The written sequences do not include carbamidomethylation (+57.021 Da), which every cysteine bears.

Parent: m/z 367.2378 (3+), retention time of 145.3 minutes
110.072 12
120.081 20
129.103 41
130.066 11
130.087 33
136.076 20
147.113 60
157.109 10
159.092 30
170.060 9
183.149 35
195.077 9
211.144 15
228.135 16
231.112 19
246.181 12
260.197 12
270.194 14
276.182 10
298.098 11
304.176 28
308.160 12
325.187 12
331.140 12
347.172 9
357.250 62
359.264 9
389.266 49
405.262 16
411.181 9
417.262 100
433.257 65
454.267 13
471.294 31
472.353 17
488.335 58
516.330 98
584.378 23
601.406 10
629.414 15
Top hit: RFLVLNPIK (confidence 99%)
Bond coverage: 7 of 8; Organism: Homo sapiens; Observed mass: 1098.692 Da; Residues whose order the peaks leave open: R1-F2
Peak identities: {"immonium F": 120.081, "y1-18": 129.103, "y1-17": 130.087, "y1": 147.113, "internal PI-28": 183.149, "internal PI": 211.144, "internal LN": 228.135, "y2": 260.197, "a2": 276.182, "b2": 304.176, "internal LNP": 325.187, "y3": 357.250, "a3": 389.266, "b3": 417.262, "y4-17": 454.267, "y4": 471.294, "a4": 488.335, "b4": 516.330, "y5": 584.378, "b5": 629.414}

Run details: Sample from Homo sapiens. The protein sample was treated with trypsin for digestion. For these spectra the fragmentation method was HCD.